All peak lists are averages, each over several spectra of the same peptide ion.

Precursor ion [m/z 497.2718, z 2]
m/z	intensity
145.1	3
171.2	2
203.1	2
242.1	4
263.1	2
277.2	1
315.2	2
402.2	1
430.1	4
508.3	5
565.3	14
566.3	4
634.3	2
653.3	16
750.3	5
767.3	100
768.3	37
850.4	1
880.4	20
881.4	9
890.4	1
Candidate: LLDSGAVYR
Chance of being right: 0.99
Runners-up: -
PTMs: none
Chemical formula: C44H72N12O14
Bond coverage: 4 of 8
Order taken from the database: D3-S4, A6-R9
Explained peaks: [(508.3, "y4"), (565.3, "y5"), (566.3, "y5 iso1"), (634.3, "y6-H2O"), (750.3, "y7-NH3"), (767.3, "y7"), (768.3, "y7 iso1"), (880.4, "y8"), (881.4, "y8 iso1")]

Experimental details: The sample was taken from Zea mays. Tandem mass spectra were obtained by HCD. Expect fragment mass errors of up to 0.5 m/z.